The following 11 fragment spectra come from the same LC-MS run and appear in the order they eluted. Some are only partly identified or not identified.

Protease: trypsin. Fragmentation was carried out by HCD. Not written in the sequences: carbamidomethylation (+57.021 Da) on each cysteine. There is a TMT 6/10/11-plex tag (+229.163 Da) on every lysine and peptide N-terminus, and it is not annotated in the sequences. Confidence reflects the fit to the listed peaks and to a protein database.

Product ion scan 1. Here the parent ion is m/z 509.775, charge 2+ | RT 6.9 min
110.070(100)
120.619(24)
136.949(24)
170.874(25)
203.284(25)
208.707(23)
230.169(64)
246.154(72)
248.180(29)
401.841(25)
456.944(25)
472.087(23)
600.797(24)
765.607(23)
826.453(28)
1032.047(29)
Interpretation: not identified

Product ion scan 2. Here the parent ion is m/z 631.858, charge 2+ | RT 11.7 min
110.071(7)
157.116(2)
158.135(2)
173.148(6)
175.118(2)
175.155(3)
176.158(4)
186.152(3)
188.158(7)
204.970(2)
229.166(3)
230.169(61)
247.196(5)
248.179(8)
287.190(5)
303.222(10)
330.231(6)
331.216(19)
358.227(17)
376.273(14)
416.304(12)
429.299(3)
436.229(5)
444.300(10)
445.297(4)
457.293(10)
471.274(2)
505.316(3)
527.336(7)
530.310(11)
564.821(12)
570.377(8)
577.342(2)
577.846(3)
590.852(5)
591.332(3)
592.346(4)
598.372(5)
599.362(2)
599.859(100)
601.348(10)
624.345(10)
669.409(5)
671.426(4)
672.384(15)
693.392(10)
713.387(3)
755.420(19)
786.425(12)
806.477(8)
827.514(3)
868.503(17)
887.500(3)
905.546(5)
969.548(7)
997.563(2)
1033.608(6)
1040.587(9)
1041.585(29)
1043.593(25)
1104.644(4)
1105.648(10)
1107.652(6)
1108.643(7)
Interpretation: unidentified

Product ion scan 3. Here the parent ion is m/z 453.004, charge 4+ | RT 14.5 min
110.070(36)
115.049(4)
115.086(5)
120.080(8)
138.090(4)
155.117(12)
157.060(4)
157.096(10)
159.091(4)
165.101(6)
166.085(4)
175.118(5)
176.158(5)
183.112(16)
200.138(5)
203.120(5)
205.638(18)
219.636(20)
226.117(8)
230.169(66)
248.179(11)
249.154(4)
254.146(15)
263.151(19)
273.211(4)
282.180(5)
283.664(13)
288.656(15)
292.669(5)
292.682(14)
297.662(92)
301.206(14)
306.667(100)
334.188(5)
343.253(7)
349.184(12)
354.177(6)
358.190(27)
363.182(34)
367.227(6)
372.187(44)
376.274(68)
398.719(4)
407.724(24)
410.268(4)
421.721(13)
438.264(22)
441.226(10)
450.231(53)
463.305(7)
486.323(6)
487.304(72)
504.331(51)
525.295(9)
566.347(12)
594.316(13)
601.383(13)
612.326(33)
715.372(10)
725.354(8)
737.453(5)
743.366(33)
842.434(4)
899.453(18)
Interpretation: unknown

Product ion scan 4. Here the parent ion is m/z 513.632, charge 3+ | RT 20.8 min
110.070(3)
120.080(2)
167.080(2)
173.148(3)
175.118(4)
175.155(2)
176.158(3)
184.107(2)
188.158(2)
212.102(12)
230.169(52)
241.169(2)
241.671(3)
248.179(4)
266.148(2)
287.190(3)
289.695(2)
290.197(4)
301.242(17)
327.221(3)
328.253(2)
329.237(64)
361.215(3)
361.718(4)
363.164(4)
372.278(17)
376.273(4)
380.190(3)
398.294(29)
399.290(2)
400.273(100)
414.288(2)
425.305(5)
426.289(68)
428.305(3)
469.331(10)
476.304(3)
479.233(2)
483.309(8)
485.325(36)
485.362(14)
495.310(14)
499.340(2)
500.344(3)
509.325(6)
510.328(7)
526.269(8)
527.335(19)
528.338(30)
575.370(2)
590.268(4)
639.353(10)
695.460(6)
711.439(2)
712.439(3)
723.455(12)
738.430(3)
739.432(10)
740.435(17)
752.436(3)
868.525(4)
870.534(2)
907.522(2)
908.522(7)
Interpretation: no confident match

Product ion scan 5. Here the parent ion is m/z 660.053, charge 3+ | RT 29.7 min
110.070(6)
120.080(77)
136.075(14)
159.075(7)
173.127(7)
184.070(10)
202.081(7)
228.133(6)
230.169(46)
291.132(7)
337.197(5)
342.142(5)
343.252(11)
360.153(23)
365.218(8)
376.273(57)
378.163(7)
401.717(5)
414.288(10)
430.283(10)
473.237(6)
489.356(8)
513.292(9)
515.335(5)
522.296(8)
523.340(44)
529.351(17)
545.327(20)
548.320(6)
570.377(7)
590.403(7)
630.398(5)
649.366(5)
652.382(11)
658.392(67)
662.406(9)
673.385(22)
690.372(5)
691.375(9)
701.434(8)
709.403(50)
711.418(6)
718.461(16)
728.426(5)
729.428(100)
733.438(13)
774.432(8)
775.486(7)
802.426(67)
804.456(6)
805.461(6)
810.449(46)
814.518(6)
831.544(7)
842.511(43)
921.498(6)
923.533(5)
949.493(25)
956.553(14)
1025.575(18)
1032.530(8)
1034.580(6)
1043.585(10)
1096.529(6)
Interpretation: IDISAIM[Oxidation]SVNLSLK 0.40
Peak identities: 729.43 -> b_5+ | 658.39 -> b_4+ | 376.27 -> y_1+ | 230.17 -> cleaved tag | 842.51 -> b_6+ | 343.25 -> b_1+ | 430.28 -> a_2+ | 701.43 -> a_5+ | 489.36 -> y_2+ | 711.42 -> b_5-H2O+ | 814.52 -> a_6+ | 630.40 -> a_4+

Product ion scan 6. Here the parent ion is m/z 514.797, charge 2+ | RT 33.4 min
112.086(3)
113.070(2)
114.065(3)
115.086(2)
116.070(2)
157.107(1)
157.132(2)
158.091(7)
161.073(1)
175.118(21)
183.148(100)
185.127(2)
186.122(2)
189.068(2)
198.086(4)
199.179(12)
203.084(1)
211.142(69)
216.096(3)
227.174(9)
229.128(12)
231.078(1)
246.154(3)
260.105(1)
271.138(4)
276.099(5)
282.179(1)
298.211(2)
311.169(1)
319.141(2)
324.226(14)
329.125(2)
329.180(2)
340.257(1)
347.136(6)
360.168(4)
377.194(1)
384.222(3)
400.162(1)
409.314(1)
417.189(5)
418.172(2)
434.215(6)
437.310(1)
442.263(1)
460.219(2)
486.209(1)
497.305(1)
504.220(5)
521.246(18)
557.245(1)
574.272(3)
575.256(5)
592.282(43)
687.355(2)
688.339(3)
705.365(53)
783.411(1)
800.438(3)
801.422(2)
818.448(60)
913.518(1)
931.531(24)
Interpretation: unassigned

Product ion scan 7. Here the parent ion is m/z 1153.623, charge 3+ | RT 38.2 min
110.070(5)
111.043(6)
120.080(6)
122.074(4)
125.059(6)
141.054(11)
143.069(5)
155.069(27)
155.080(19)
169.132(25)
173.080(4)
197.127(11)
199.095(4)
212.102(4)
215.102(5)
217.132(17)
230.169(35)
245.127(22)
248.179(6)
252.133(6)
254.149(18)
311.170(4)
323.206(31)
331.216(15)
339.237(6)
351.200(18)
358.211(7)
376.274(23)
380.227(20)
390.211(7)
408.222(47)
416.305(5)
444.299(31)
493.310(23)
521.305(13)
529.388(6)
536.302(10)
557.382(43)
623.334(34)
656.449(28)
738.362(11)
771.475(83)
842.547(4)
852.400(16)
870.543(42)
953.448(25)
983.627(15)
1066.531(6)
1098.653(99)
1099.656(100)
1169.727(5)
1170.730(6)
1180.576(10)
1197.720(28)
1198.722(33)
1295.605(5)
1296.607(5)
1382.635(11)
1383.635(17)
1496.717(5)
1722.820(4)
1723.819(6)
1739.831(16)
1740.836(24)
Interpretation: unidentified

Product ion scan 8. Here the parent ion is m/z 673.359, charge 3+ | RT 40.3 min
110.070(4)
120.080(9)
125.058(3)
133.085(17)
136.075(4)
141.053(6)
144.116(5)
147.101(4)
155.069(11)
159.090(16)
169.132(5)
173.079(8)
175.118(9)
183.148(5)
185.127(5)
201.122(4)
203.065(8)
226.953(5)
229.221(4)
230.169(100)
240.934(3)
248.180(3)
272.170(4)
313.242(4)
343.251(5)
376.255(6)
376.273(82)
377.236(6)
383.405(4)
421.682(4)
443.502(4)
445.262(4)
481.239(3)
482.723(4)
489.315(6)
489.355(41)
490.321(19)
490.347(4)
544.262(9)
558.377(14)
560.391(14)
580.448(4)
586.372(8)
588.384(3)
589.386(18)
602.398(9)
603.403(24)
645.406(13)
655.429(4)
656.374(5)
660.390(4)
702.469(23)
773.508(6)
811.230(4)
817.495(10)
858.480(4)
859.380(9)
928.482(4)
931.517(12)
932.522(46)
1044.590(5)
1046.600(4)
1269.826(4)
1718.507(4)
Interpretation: FLVLATDGLWETMHR 0.90
Mods: only the fixed ones; Calculated mass: 2017.0658 Da; Intensity explained: 34%
Peak identities: 230.17 -> cleaved tag | 702.47 -> b_4+ | 490.32 -> b_2+ | 589.39 -> b_3+ | 159.09 -> immonium W | 120.08 -> immonium F | 859.38 -> y_6+ | 175.12 -> y_1+ | 544.26 -> y_4+ | 377.24 -> b_1+ | 773.51 -> b_5+ | 421.68 -> y_6-NH3++ | 1046.60 -> b_8+ | 110.07 -> immonium H

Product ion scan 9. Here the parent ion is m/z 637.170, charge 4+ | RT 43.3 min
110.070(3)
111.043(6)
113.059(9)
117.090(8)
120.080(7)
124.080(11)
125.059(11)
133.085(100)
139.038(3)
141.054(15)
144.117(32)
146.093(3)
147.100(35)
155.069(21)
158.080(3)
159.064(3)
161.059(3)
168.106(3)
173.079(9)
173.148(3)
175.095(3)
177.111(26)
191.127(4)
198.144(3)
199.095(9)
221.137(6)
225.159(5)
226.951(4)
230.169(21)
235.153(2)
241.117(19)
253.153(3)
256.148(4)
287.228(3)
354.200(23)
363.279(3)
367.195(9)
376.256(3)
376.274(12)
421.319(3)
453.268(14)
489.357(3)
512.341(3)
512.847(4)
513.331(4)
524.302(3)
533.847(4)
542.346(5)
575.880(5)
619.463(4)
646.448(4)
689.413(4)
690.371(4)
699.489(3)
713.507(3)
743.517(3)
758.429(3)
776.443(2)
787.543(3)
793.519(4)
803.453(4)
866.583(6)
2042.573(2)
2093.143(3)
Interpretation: unassigned

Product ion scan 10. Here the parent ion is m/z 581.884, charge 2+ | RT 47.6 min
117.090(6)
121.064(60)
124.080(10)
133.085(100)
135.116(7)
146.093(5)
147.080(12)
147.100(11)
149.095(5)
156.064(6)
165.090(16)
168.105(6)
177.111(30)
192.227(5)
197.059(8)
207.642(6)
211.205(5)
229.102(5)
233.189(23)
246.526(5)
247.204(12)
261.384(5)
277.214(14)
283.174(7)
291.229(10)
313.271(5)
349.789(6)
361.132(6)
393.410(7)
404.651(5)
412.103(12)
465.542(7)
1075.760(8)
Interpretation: unknown

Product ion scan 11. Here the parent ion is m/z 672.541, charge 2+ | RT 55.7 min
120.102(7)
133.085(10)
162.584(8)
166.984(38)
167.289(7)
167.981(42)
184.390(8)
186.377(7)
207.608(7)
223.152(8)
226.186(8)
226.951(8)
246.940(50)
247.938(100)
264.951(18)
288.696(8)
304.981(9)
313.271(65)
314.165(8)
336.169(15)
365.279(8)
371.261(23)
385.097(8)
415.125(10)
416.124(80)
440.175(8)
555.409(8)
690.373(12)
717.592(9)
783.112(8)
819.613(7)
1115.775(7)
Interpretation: none found